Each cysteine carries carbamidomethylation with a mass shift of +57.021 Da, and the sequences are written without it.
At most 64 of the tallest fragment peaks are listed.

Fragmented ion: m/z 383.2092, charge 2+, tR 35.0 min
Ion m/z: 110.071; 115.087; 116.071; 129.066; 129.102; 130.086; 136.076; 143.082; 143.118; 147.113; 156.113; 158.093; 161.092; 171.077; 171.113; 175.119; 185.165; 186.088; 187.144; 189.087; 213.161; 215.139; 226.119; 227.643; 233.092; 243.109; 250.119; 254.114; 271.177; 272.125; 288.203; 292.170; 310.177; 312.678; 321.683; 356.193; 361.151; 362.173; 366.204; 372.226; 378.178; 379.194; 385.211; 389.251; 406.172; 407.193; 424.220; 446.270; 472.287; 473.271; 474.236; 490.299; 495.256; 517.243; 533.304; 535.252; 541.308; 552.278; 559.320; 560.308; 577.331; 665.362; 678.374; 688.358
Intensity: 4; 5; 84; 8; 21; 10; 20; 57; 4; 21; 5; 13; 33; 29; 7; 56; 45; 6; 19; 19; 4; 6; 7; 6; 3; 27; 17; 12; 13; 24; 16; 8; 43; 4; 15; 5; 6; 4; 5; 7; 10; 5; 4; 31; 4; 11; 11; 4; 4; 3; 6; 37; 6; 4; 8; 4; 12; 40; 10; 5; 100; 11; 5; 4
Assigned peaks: 158.093 -> y1-NH3 | 161.092 -> a2 | 171.077 -> b2-H2O | 175.119 -> y1 | 189.087 -> b2 | 271.177 -> y2-NH3 | 288.203 -> y2 | 372.226 -> y3-NH3 | 389.251 -> y3 | 472.287 -> y4-H2O | 473.271 -> y4-NH3 | 490.299 -> y4 | 559.320 -> y5-H2O | 560.308 -> y5-NH3 | 577.331 -> y5 | 678.374 -> y6
Plausible peptides:
- STSTTIR (prob. 0.99)
PTMs: none
Formula: C30H56N10O13
Precursor neutral mass: 764.404 Da
Residues the ladder does not order: none
Probable co-eluting peptide: VLGANYK/2 at m/z 382.72, with 147.113 -> y1 | 213.161 -> b2 | 310.177 -> y2 | 424.220 -> y3 | 495.256 -> y4 | 552.278 -> y5 | 665.362 -> y6

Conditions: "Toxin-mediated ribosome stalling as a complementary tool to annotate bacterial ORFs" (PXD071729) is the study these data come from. The sample was taken from Mycobacterium tuberculosis H37Rv. The peptides result from digestion with trypsin. These spectra were measured on Orbitrap Eclipse.